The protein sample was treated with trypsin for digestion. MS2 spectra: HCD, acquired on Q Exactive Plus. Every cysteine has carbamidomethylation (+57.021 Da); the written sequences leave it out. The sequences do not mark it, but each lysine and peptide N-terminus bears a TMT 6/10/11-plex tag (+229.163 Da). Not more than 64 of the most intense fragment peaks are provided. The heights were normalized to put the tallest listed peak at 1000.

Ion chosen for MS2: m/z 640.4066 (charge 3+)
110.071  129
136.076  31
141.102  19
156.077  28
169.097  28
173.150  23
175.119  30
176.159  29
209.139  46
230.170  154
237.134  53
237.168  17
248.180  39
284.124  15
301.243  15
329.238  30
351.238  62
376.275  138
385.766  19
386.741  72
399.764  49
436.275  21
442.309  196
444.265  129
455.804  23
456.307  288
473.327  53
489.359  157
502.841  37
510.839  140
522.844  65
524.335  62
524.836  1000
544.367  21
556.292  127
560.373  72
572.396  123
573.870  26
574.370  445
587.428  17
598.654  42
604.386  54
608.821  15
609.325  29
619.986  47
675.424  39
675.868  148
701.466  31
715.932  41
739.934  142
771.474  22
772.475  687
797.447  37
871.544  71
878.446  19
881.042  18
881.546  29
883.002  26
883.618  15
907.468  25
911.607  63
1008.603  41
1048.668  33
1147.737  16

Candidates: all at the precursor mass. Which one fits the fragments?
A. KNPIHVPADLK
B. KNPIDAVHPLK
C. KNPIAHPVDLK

A fits best.

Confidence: 0.99
Fragment annotation: {"110.071": "immonium H", "141.102": "PA-CO internal", "169.097": "PA internal", "209.139": "HV-CO internal", "230.170": "intact tag", "237.134": "HV internal", "284.124": "PAD internal", "351.238": "b2 2+", "376.275": "y1", "386.741": "y5 2+", "399.764": "b3 2+", "436.275": "y6 2+", "456.307": "b4 2+", "489.359": "y2", "524.836": "b5 2+", "574.370": "b6 2+", "587.428": "b1", "604.386": "y3", "675.424": "y4", "701.466": "b2", "715.932": "b9 2+", "772.475": "y5", "871.544": "y6", "883.618": "a4", "911.607": "b4", "1008.603": "y7", "1048.668": "b5", "1147.737": "b6"}